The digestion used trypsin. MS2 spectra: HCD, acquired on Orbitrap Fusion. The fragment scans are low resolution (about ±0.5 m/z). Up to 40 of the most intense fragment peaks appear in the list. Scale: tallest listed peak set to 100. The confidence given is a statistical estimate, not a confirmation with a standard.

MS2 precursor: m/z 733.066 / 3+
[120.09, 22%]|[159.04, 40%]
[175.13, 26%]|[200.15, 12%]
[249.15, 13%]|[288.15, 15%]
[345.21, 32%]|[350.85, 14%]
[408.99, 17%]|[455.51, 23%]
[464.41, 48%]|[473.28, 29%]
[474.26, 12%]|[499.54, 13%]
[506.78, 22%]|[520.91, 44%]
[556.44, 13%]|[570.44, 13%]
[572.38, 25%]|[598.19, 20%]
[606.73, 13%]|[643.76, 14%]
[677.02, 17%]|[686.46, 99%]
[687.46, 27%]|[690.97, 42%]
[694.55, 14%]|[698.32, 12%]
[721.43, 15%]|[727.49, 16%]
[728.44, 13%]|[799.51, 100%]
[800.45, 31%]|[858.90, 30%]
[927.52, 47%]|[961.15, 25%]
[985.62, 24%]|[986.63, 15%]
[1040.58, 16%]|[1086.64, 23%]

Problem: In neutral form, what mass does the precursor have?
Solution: First m/z − 1.00728, then × 3: 2196.176 Da.

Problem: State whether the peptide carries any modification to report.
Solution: None to report.

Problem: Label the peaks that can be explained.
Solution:
y7: 799.51
y6: 686.46
b8++: 464.41
b9++: 520.91
b12-H2O++ or y12-H2O++: 690.97
Imm-W: 159.04
y3 or b3: 345.21
y7 iso1: 800.45
y4: 473.28
y6 iso1: 687.46
y1: 175.13
y5: 572.38
y8: 985.62
y9: 1086.64
b9: 1040.58
y8 iso1: 986.63
y2: 288.15
b10++: 556.44
y10-H2O++: 570.44
b11++: 606.73
y4 iso1: 474.26

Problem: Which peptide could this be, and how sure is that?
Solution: TQDRNIAQLATWLNVQGIR [almost certain]

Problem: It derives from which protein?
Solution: Molybdopterin-binding protein (N4G62_00365, A0ABU5LKN1, Sphingomonas sanguinis), residues 27 to 45.

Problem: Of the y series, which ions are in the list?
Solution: y1, y2, y4, y5, y6, y7, y8 and y9.

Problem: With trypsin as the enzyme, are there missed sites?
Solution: Missed cleavage count: 1; located after R4.

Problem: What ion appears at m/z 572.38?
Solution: The identity of the m/z 572.38 peak is y5: the last 5 residues (VQGIR), charge 1+.